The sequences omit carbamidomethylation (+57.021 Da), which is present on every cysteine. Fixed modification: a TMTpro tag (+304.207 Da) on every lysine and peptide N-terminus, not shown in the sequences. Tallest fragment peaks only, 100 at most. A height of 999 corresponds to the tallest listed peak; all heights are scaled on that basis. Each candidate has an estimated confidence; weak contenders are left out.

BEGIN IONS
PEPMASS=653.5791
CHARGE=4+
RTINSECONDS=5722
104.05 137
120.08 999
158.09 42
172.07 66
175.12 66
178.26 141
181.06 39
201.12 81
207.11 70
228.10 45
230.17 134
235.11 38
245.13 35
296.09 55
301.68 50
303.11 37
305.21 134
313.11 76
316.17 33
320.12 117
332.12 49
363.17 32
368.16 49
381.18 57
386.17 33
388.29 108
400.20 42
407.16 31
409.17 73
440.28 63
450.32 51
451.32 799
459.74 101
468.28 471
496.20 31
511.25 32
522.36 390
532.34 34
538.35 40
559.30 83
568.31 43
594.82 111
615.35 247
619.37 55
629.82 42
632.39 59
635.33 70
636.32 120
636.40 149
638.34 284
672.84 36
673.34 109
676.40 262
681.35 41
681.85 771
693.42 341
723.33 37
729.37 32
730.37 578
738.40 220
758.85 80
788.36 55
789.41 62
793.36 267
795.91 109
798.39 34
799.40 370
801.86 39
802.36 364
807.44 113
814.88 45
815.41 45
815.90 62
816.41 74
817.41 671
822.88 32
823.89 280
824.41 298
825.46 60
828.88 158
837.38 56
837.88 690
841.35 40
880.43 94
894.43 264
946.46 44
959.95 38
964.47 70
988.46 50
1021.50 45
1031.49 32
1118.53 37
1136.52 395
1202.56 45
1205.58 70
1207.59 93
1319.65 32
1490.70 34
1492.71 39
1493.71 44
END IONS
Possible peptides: unidentified

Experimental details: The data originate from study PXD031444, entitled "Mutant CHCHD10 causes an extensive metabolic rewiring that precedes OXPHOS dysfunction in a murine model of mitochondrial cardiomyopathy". Derived from Mus musculus. Sample conditions: material: heart. Proteins were subjected to digestion with trypsin. Fragment spectra were generated by HCD and measured on Orbitrap Fusion Lumos.